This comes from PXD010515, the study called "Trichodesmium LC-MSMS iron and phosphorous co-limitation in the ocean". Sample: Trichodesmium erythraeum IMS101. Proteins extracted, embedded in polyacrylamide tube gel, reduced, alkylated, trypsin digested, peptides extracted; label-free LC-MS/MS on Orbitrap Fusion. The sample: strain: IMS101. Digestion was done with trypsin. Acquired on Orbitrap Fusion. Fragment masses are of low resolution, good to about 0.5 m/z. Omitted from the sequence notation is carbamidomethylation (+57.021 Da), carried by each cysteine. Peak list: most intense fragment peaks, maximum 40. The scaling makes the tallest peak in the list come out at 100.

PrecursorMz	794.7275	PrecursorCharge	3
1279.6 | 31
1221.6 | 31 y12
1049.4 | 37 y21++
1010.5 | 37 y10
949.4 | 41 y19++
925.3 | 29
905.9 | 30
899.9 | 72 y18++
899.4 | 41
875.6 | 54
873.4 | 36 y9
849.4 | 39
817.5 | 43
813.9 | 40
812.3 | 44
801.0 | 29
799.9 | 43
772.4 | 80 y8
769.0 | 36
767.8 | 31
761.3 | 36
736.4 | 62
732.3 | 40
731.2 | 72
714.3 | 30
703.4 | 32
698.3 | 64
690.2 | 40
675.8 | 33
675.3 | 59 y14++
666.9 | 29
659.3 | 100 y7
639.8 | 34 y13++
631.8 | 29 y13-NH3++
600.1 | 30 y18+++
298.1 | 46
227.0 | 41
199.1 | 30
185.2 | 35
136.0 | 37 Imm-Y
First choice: STPEAVGDYLAGPNHTLPTSGAAR (confidence 0.90)
Elemental formula: C102H160N30O36; Precursor mass error: -0.2 ppm; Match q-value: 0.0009; Precursor neutral mass: 2381.161 Da; Termini: one end was not made by the enzyme; Residues whose order the peaks leave open: S1-P3, E4-A5, G7-L10, P13-N14, P18-R24